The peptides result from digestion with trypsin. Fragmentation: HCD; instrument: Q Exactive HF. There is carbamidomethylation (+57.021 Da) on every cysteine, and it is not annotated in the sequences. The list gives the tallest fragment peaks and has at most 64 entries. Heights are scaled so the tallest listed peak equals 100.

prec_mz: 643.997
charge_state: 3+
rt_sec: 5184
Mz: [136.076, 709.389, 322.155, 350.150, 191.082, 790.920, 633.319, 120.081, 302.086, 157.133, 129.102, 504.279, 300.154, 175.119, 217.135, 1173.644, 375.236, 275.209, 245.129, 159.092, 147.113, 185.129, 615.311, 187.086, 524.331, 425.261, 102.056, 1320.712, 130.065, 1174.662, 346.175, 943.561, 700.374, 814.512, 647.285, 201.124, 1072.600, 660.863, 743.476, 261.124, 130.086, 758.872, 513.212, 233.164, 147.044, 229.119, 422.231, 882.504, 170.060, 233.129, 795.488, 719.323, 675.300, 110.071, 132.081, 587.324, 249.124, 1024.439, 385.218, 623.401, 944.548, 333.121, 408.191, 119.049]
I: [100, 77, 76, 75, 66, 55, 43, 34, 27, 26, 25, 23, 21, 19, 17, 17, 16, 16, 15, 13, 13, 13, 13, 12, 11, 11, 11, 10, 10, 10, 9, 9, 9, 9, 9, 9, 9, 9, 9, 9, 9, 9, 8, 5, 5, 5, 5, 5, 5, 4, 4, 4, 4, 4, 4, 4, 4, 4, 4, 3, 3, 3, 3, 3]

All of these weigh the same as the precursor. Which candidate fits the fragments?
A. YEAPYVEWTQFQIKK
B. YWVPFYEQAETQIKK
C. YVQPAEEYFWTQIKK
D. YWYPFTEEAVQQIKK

D: YWYPFTEEAVQQIKK. Matched b and y ions: 2 for A, 4 for B, 2 for C and 14 for D.

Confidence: 98%
Assigned peaks: {"136.076": "Y immonium", "709.389": "y12++", "322.155": "a2", "350.150": "b2", "790.920": "y13++", "120.081": "F immonium", "129.102": "y1-H2O", "300.154": "int EAV", "217.135": "int PF-CO", "1173.644": "y10", "275.209": "y2", "245.129": "int PF", "159.092": "W immonium", "147.113": "y1", "102.056": "E immonium", "1320.712": "y11", "346.175": "int PFT", "943.561": "y8", "700.374": "y12-H2O++", "814.512": "y7", "1072.600": "y9", "660.863": "y11++", "743.476": "y6", "261.124": "int YP", "130.086": "y1-NH3", "513.212": "b3", "233.129": "int YP-CO", "675.300": "int PFTEEA", "587.324": "y10++", "249.124": "int FT", "408.191": "int YPF"}